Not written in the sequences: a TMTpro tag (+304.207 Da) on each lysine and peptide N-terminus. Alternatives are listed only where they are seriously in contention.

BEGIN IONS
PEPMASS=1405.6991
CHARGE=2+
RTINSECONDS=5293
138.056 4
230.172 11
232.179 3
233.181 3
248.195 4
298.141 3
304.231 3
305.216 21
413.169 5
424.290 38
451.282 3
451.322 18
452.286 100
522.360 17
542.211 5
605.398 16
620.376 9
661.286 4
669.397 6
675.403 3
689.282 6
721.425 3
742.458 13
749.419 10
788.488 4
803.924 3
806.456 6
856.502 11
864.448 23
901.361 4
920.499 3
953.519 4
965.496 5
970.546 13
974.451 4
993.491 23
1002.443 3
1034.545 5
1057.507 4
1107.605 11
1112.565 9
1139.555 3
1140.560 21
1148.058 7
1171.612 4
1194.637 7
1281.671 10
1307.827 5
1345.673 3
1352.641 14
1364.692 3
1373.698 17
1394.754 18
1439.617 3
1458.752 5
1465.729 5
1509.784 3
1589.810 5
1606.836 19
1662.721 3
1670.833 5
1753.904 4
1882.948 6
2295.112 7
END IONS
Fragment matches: 298.141 = int. PAE, 305.216 = intact tag, 413.169 = int. PAED, 424.290 = a1, 451.322 = y1, 452.286 = b1, 522.360 = y2, 542.211 = int. PAEDE, 605.398 = y3-CH4SO, 620.376 = b3, 669.397 = y3, 689.282 = int. PAEDEF, 721.425 = a4, 742.458 = y4-CH4SO, 749.419 = b4, 806.456 = y4, 856.502 = y5-CH4SO, 864.448 = b5, 920.499 = y5, 965.496 = a6, 970.546 = y6-CH4SO, 993.491 = b6, 1034.545 = y6, 1107.605 = y7-CH4SO, 1112.565 = a7, 1140.560 = b7, 1171.612 = y7, 1194.637 = y8-CH4SO, 1281.671 = y9-CH4SO, 1345.673 = y9, 1352.641 = b9, 1373.698 = precursor-CH4SO^2, 1394.754 = y10-CH4SO, 1458.752 = y10, 1465.729 = b10, 1509.784 = y11-CH4SO, 1606.836 = y12-CH4SO, 1670.833 = y12, 1753.904 = y13-CH4SO, 1882.948 = y14-CH4SO, 2295.112 = y18-CH4SO
Best match: FPAEDEFPDLSSHNNHM[Oxidation]AK
Match probability: 0.99
Monoisotopic mass: 2809.3627 Da | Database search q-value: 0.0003 | Protein: Creatine kinase B-type (Ckb, Q04447) | Position in protein: 14-32

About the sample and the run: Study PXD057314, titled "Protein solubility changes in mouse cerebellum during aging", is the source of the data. Source organism: Mus musculus. The study examines how protein solubility in mouse cerebellum changes with age, profiling soluble and insoluble (insolubilome) tissue fractions. Samples were pooled in one 18-plex TMT set, and each run is one basic pH reverse phase fraction of that pooled mix. Experimental condition: run type: fraction series; material: cerebellum; fraction: 64. Peptides were produced with trypsin as the protease. How were the spectra acquired? On Orbitrap Exploris 480, using HCD.